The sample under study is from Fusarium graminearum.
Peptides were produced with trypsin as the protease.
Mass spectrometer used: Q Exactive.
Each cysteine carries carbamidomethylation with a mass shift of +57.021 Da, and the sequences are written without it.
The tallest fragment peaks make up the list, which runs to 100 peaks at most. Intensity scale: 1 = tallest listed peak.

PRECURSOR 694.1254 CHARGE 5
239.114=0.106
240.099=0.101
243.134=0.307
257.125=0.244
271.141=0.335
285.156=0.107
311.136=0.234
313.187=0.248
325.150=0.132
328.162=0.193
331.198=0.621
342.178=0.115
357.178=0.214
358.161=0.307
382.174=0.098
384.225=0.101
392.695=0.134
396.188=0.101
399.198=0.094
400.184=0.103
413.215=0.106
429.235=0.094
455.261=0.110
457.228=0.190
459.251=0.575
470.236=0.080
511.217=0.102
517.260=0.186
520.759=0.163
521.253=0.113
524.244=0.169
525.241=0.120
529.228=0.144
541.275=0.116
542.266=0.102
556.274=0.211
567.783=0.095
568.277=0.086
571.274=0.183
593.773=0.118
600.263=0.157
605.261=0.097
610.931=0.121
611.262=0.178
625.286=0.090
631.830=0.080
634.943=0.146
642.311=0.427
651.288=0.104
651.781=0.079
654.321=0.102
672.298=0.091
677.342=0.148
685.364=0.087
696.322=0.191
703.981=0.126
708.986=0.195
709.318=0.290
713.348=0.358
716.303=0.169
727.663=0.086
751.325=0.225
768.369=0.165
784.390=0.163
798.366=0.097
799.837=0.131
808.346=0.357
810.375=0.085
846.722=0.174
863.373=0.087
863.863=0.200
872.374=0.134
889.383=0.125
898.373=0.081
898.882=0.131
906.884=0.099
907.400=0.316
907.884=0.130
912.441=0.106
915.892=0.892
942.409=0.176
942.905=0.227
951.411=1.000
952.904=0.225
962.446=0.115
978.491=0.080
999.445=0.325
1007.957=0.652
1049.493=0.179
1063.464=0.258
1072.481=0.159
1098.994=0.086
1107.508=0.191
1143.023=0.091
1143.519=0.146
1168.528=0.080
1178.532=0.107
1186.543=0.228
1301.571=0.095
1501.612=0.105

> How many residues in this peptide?
The peptide has 34 residues.

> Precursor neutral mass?
By the relation M = (m/z − 1.00728) × 5, M is 3465.591 Da.

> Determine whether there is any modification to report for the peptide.
Negative.

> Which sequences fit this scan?
IEDVNAAAQQAAAAQLASQNAEDHSGHNHGEPSK 0.99

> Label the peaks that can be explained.
331.198 y3, 517.260 y5, 654.321 y6, 768.369 y7, 962.446 y9, 1049.493 y10, 525.241 y10^2+, 1186.543 y11, 593.773 y11^2+, 396.188 y11^3+, 1301.571 y12, 651.288 y12^2+, 751.325 y14^2+, 808.346 y15^2+, 872.374 y16^2+, 915.892 y17^2+, 610.931 y17^3+, 951.411 y18^2+, 1007.957 y19^2+, 672.298 y19^3+, 1107.508 y21^2+, 1143.023 y22^2+, 1178.532 y23^2+, 243.134 b2, 358.161 b3, 457.228 b4, 571.274 b5, 642.311 b6, 713.348 b7, 784.390 b8, 912.441 b9, 313.187 y3-H2O, 1168.528 y11-H2O, 799.837 y15-NH3^2+, 863.373 y16-H2O^2+, 863.863 y16-NH3^2+, 906.884 y17-H2O^2+, 942.409 y18-H2O^2+, 942.905 y18-NH3^2+, 999.445 y19-NH3^2+, 1063.464 y20-NH3^2+, 1098.994 y21-NH3^2+, 625.286 b6-NH3, 696.322 b7-NH3, 429.235 a4, 257.125 internal QQ, 271.141 internal AAQ, 285.156 internal VNA, 328.162 internal AQQ, 342.178 internal AAAQ, 384.225 internal AAQL, 399.198 internal AAQQ, 400.184 internal DVNA, 611.262 y17^3+ isotope, 1143.519 y22^2+ isotope

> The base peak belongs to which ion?
m/z 951.411 is due to y18^2+, that is, the last 18 residues (ASQNAEDHSGHNHGEPSK), charge 2+.

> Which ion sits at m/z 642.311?
Assignment for m/z 642.311: b6, i.e. the first 6 residues (IEDVNA), charge 1+.